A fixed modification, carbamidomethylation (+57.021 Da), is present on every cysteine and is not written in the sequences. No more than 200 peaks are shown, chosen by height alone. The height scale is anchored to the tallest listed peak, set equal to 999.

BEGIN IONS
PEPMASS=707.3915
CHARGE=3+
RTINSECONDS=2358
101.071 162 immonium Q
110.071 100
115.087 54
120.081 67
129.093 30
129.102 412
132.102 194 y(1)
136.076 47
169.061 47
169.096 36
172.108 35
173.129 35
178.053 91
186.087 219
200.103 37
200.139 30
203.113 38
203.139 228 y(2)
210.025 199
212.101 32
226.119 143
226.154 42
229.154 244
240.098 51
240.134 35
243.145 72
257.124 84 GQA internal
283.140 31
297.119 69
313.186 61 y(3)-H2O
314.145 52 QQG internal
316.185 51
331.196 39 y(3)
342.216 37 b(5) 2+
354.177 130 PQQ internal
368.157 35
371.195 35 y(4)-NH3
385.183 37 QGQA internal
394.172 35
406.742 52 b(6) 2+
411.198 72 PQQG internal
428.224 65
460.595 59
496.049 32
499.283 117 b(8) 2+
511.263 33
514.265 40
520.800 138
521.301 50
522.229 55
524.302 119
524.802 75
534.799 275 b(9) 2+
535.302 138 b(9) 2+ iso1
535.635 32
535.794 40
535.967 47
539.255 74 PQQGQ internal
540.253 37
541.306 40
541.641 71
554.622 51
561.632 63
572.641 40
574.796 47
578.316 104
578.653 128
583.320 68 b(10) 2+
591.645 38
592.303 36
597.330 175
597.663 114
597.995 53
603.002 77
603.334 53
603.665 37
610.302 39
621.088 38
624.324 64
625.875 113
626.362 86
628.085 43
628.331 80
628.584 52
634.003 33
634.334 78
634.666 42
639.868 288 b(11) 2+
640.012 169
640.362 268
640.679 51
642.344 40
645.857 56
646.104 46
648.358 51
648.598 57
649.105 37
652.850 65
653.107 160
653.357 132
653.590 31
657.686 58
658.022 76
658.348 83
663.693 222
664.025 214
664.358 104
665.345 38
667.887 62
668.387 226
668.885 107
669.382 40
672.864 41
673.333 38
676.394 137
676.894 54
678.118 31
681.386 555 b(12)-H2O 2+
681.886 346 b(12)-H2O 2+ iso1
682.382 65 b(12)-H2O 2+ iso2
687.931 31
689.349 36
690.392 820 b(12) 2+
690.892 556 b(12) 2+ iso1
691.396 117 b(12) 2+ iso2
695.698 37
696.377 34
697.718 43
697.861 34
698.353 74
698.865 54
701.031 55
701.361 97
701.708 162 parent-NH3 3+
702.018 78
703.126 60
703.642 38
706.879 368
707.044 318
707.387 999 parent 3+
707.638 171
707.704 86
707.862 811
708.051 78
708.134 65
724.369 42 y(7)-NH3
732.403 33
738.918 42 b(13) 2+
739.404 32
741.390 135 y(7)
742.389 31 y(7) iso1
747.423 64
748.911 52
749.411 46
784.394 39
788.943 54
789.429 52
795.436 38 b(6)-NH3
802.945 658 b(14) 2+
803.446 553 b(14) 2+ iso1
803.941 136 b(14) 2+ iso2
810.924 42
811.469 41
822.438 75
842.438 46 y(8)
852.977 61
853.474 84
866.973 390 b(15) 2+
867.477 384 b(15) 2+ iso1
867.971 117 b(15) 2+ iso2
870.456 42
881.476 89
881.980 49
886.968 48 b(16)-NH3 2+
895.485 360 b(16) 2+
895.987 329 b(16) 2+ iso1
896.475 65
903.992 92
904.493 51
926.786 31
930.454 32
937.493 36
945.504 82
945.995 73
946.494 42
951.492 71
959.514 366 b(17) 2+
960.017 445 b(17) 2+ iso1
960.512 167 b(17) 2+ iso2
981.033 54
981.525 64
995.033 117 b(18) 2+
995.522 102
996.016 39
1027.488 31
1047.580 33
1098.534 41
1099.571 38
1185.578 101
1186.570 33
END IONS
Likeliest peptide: RRLKEQ[+0.9840]GQAPITPQQGQAL (moderate, 80%) or RRLKEQGQ[+0.9840]APITPQQGQAL (very weak, 10%)
The fragments leave the site open.
Organism: Homo sapiens
Neutral mass: 2119.153 Da

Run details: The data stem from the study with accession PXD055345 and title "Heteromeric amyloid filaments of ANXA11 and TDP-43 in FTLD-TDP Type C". Sample origin: Homo sapiens. The proteins were cleaved with chymotrypsin. Spectra were acquired by HCD fragmentation; the instrument was Q Exactive Plus.